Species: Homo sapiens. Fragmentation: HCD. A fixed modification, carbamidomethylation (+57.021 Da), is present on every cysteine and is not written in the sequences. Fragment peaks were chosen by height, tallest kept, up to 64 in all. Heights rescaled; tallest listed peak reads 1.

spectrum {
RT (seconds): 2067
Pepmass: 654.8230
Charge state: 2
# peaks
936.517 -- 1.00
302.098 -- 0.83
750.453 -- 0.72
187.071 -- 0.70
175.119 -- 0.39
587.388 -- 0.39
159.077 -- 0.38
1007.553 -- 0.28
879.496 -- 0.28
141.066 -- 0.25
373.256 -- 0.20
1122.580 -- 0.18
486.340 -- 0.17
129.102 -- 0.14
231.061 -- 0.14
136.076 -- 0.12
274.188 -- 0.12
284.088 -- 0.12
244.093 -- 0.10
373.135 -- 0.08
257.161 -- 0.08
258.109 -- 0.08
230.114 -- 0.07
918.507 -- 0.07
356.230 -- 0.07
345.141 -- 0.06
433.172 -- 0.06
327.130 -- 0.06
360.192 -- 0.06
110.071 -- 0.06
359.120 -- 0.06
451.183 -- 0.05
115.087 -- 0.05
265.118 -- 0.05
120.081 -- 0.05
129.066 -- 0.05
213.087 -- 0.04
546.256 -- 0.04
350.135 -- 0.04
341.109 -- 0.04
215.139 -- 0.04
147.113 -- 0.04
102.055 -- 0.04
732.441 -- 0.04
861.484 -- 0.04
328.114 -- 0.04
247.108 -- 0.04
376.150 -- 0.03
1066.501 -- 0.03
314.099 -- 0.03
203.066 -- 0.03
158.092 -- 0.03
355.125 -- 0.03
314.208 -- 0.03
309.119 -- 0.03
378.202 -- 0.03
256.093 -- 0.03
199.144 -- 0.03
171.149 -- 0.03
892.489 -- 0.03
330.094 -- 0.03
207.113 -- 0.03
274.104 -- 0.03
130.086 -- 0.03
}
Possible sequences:
1. ADDAGEYTIVVR (near certain)
Mods: none
Molecular formula: C56H89N15O21
Theoretical neutral mass: 1307.6357 Da
Precursor mass error: -3.3 ppm
Matched intensity: 86%
Precursor neutral mass: 1307.631 Da
Stretches of unproven order: A1-D2
Annotation: [(175.12, "y1"), (274.19, "y2"), (373.26, "y3"), (486.34, "y4"), (587.39, "y5"), (750.45, "y6"), (879.50, "y7"), (936.52, "y8"), (1007.55, "y9"), (1122.58, "y10"), (187.07, "b2"), (302.10, "b3"), (373.14, "b4"), (158.09, "y1-NH3"), (257.16, "y2-NH3"), (356.23, "y3-NH3"), (732.44, "y6-H2O"), (861.48, "y7-H2O"), (918.51, "y8-H2O"), (284.09, "b3-H2O"), (355.13, "b4-H2O"), (159.08, "a2"), (274.10, "a3"), (345.14, "a4"), (129.07, "int. AG"), (171.15, "int. VV-CO"), (199.14, "int. VV"), (203.07, "int. DD-CO"), (215.14, "int. TI"), (231.06, "int. DD"), (244.09, "int. DAG"), (247.11, "int. YT-H2O"), (258.11, "int. AGE"), (265.12, "int. YT"), (314.21, "int. TIV"), (350.14, "int. GEY"), (359.12, "int. DDAG"), (360.19, "int. YTI-H2O"), (378.20, "int. YTI"), (451.18, "int. GEYT"), (102.06, "imm E"), (136.08, "imm Y")]